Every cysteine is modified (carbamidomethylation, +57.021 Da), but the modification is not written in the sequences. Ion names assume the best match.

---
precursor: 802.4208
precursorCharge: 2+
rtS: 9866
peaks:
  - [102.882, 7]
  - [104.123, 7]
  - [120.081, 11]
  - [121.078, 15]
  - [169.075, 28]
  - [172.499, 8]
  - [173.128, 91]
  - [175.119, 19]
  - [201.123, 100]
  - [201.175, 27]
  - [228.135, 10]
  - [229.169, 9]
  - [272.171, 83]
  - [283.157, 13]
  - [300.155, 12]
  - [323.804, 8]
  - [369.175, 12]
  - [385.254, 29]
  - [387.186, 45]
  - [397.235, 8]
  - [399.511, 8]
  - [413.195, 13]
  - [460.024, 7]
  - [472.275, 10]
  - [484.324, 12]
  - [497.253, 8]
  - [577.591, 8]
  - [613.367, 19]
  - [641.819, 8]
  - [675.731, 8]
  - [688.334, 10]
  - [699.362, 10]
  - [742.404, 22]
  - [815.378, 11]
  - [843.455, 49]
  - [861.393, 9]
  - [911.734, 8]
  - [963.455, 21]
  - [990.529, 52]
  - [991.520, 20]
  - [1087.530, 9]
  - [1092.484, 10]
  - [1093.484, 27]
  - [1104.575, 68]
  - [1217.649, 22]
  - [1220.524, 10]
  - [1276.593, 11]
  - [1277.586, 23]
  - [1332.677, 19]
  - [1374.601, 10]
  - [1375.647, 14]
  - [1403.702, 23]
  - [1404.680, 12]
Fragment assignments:
175.119: y1
272.171: y2
385.254: y3
484.324: y4
613.367: y5
742.404: y6
843.455: y7
990.529: y8
1104.575: y9
1217.649: y10
1403.702: y12
201.123: b2
387.186: b4
1332.677: b12
1087.530: y9-NH3
369.175: b4-H2O
173.128: a2
228.135: internal LN
300.155: internal LAD
120.081: immonium F
Matches:
  SLADLNFTEEVIPR: confident
Intensity explained: 64% | From protein: Carbamoyl phosphate synthase arginine-specific large chain, chloroplastic (LOC112275723, A0A2K1L282) | Residues: 1029-1042 | Neutral mass: 1602.827 Da | Stretches of unproven order: S1-L2, A3-D4

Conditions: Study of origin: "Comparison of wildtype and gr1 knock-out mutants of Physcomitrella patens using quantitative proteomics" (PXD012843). The sample analysed here came from Physcomitrium patens. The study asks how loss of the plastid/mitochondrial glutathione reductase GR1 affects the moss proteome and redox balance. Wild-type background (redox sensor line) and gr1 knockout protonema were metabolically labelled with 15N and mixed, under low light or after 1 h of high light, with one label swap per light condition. Experimental condition: material: protonema; treatment: high light; time: 1 h; mixed genotypes: wild type background (plastid roGFP2 sensor line) and gr1 knockout. The enzyme used for digestion was trypsin. Acquisition: HCD on Q Exactive.